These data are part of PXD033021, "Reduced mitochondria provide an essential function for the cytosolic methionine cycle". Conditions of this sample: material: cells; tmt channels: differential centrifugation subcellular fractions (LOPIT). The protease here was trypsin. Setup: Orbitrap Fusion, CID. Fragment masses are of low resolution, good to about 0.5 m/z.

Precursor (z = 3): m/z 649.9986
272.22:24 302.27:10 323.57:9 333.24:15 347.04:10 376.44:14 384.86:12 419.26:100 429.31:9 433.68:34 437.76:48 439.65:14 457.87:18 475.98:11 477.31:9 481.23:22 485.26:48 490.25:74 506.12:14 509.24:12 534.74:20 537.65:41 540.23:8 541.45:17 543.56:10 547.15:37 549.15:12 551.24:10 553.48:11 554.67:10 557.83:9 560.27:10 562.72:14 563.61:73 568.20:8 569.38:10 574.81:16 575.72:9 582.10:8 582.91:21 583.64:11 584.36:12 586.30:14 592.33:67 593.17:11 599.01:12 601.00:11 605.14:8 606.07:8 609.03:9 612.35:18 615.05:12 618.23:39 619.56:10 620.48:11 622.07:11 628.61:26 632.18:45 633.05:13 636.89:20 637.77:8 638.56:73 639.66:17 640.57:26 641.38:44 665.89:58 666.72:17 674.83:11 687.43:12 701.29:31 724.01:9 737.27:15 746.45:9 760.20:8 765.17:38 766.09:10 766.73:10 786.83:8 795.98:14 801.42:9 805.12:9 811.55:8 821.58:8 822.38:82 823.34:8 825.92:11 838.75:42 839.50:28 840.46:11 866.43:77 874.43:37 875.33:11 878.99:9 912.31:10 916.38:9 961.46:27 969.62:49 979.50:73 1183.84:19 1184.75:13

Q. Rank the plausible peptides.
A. [TMT6plex]-TDYGAEIFGFAQFPR
Confidence in the match: very high, 99%

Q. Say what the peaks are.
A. 272.22 y(2), 419.26 y(3), 547.15 y(4), 618.23 y(5), 822.38 y(7), 969.62 y(8), 485.26 y(8)^2+, 737.27 b(5), 866.43 b(6), 979.50 b(7), 490.25 b(7)^2+, 563.61 b(8)^2+, 592.33 b(9)^2+, 665.89 b(10)^2+, 701.29 b(11)^2+, 838.75 b(13)^2+, 765.17 y(6) or b(12)^2+, 823.34 y(7) isotope

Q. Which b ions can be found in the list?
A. b5, b6, b7, b8, b9, b10, b11 and b13.